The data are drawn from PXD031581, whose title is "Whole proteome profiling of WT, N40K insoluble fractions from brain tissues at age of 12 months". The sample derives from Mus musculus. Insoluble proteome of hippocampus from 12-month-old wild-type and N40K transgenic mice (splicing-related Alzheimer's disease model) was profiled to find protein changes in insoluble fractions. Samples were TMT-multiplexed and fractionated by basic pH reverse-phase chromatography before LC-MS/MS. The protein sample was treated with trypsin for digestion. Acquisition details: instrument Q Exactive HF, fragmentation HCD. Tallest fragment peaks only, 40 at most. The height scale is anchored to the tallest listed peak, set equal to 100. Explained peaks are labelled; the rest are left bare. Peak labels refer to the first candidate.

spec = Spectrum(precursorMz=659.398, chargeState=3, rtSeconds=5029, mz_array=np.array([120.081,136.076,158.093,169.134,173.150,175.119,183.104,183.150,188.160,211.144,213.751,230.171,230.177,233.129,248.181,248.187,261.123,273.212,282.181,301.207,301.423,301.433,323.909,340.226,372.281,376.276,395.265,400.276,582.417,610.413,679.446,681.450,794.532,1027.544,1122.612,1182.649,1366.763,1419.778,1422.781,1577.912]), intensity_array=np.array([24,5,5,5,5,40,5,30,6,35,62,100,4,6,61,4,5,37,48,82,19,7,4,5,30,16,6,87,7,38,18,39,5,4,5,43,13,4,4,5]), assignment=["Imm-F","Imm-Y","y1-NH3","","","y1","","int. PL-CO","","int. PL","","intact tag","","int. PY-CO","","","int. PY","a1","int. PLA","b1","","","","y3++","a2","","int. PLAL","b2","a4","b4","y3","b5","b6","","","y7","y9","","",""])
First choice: (+229.16)-AVPLALPYQDFK(+229.16)R
Probability correct: 99%
Mods: a TMT 6/10/11-plex tag on the N-terminus and a TMT 6/10/11-plex tag on K12 | Calculated mass: 1975.1661 Da | Intensity explained: 76% | Cleavages seen: 7 of 12 | Species: Mus musculus